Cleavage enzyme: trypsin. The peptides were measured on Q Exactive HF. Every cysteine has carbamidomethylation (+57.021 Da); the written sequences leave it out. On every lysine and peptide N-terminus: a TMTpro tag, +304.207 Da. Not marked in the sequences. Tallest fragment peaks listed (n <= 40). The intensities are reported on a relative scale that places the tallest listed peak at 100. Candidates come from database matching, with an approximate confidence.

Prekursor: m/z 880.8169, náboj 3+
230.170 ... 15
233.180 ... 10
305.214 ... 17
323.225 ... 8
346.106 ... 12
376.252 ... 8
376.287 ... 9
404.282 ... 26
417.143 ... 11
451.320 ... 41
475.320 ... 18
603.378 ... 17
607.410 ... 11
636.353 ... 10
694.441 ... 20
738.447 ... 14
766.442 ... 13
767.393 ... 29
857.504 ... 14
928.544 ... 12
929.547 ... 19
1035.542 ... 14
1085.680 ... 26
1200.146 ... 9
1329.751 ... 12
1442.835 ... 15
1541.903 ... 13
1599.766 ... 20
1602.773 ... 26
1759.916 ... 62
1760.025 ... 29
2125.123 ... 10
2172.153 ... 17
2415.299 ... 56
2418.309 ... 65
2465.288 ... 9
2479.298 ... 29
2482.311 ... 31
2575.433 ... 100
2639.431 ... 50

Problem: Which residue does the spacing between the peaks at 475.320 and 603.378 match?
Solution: Measured gap 128.058 versus residue mass 128.059: a match to glutamine (Q).

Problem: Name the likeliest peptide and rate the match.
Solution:
* VAQYM(ox)ADVLEDSKDK, near certain, 99%

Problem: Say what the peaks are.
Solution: 305.214 cleaved tag; 376.287 a1; 404.282 b1; 451.320 y1; 475.320 b2; 603.378 b3; 738.447 a4; 766.442 b4; 1035.542 b7-CH4SO; 1085.680 y4; 1329.751 y6; 1442.835 y7; 1541.903 y8